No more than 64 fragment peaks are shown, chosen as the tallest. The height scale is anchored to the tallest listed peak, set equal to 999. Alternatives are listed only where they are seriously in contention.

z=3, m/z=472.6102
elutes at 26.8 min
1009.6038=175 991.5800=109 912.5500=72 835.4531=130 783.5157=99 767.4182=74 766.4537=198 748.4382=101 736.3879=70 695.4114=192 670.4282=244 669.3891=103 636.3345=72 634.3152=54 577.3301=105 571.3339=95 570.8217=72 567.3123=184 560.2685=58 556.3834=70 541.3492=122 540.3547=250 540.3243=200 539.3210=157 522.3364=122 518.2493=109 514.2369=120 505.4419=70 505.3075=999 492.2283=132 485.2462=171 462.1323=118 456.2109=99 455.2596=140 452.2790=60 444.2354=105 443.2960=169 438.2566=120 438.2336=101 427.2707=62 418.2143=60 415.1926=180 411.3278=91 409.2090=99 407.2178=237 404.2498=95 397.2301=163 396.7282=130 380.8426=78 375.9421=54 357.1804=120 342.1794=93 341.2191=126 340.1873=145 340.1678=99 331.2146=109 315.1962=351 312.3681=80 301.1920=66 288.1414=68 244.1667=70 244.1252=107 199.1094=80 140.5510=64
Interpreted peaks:
- 244.1667: y2 +PK
- 443.2960: y4 +KA
- 556.3834: y5 +I
- 670.4282: y6 +N
- 783.5157: y7 +I
- 912.5500: y8 +E
- 1009.6038: y9 +P
- 505.3075: y9++
- 570.8217: y10++ +M
- 407.2178: b3 +FKM
- 991.5800: y9-H2O
- 244.1252: b4-NH3++
- 340.1873: int. PEI
- 341.2191: int. INI
- 357.1804: int. EIN
- 427.2707: int. NIKA
- 567.3123: int. PEINI
- 695.4114: int. PEINIK
Peptide: FKMPEINIKAPK (confident, 99%)
Modifications: none | Molecular formula: C66H110N16O16S | Error: +5.7 ppm | Share of listed intensity explained: 38% | Bonds covered: 8 of 11 | Precursor neutral mass: 1414.809 Da

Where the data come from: Origin (species): Ovis aries. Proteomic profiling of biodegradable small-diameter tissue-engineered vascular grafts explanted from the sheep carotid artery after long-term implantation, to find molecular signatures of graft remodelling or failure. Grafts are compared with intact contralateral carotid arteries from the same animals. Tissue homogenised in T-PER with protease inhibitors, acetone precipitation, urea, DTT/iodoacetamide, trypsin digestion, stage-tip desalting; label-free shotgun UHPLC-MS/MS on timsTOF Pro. Digestion protease: trypsin. The data come from timsTOF Pro.